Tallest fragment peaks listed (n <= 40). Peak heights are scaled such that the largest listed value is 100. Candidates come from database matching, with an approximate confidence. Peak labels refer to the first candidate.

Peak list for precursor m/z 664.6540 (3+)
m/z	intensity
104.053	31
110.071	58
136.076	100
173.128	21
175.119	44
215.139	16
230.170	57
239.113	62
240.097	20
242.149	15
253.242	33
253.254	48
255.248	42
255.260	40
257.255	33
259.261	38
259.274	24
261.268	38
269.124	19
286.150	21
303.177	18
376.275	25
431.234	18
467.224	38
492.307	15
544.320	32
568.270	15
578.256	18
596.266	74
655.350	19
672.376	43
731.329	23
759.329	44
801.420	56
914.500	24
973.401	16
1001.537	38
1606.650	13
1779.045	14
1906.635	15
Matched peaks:
175.119 y1
303.177 y2
431.234 y3
544.320 y4
672.376 y5
801.420 y6
914.500 y7
1001.537 y8
239.113 b2
467.224 b4
596.266 b5
759.329 b6
286.150 y2-NH3
655.350 y5-NH3
578.256 b5-H2O
973.401 b8-H2O
568.270 a5
215.139 int(TI)
242.149 int(QL)
104.053 imm. M
110.071 imm. H
136.076 imm. Y
Interpretation: HTIDEYMTSLEQLQQR
ID confidence: almost certain
Modifications: none
Calculated mass: 1990.9418 Da
Precursor error: -0.8 ppm
Share of listed intensity explained: 61%
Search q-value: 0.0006
Source protein: VWFD domain-containing protein (MGAL_10B092382A, A0A8B6HNF8)
Species: Mytilus galloprovincialis
Neutral mass: 1990.940 Da

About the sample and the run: The sample originates from Mytilus galloprovincialis. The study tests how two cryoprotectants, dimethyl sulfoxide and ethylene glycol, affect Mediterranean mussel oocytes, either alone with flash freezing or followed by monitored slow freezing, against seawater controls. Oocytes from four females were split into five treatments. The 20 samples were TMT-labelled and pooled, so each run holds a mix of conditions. The sample: material: oocytes; multiplexed conditions: seawater control, DMSO 1.5 M, ethylene glycol 1.5 M, each cryoprotectant with flash freezing or monitored slow freezing; fraction: 3. Protease for the digest: trypsin. Note that the instrument was LTQ Orbitrap Elite.